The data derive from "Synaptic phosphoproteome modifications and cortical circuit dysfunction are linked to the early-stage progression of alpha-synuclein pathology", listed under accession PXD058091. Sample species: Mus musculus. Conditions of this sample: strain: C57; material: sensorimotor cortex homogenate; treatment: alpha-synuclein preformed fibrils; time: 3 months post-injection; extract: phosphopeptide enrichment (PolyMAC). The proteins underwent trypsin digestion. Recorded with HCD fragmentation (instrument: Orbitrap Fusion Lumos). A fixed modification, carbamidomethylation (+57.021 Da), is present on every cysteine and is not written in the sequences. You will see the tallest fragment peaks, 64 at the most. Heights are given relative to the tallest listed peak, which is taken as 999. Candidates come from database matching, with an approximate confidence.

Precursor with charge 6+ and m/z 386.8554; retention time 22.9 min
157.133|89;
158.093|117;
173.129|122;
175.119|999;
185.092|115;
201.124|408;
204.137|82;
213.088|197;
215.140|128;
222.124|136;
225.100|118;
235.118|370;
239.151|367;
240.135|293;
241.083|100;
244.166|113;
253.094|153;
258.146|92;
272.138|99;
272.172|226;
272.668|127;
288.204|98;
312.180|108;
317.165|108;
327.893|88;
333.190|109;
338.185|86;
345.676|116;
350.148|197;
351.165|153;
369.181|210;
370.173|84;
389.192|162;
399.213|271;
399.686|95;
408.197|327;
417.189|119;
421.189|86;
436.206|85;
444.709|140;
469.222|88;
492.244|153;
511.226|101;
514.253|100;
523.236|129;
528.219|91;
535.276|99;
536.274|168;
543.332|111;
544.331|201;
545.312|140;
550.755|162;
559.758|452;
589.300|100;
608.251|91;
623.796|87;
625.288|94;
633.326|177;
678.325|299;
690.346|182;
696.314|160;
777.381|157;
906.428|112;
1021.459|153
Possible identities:
* APHDFQFVQKPDESGPHSHR	99%
Chemical formula: C102H146N32O31; Explained intensity: 39%; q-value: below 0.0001; From protein: Dipeptidyl peptidase 9 (Dpp9, Q8BVG4); Taxon: Mus musculus; Order not shown by the fragments: A1-D4, F5-Q6, F7-Q9
Matched peaks: {"158.09": "y1-NH3+", "175.12": "y1+", "312.18": "y2+", "317.17": "y5++", "345.68": "y6++", "350.15": "int(PHD)", "389.19": "y7++", "399.21": "y3+", "421.19": "b4+", "444.71": "y8-H2O++", "511.23": "y9++", "536.27": "y4+", "550.76": "y10-H2O++", "559.76": "y10++", "623.80": "y11++", "633.33": "y5+", "690.35": "y6+", "696.31": "b6+", "777.38": "y7+", "906.43": "y8+", "1021.46": "y9+"}